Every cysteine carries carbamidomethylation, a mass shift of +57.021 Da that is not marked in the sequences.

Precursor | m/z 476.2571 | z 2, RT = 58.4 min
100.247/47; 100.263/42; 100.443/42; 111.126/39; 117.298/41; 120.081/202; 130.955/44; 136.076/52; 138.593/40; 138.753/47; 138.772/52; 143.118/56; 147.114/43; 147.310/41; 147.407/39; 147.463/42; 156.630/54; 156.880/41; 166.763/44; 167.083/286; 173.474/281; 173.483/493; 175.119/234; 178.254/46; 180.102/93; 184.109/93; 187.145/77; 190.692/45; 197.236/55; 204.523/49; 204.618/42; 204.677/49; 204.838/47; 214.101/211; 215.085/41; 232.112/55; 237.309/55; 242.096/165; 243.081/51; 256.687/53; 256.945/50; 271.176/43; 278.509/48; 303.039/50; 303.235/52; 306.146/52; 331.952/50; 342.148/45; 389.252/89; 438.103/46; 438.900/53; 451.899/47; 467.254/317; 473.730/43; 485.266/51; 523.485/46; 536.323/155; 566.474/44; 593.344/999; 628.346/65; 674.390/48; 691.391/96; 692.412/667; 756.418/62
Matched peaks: 175.119 y1 | 389.252 y3 | 536.323 y4 | 593.344 y5 | 692.412 y6 | 271.176 y2-17 | 242.096 b2-18 | 243.081 b2-17 | 342.148 b3-17 | 232.112 a2 | 467.254 prec-18^2 | 306.146 internal GFT | 120.081 F immonium
ID: QMVGFTLR
Conf.: 99%
Chemical formula: C42H70N12O11S | Calculated mass: 950.5008 Da | Mass error: -1.2 ppm | Intensity explained: 46% | Protein match: Chemotaxis protein CheY (cheY-1, Q72BP1) | Position in protein: 16-23 | Precursor neutral mass: 950.500 Da

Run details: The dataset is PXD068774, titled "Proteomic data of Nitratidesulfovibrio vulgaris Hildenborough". Sample species: Nitratidesulfovibrio vulgaris str. Hildenborough. Recorded for this sample: strain: Hildenborough DSM 644; material: whole cell pellet; treatment: no sulfamethoxazole; dose: 0 µM; medium: hydrogen, acetate, sulfate; time: day 31, late stationary phase; extract: tryptic digest of crude extract. Protein cleavage by trypsin. Instrument = Orbitrap Fusion; fragmentation = HCD.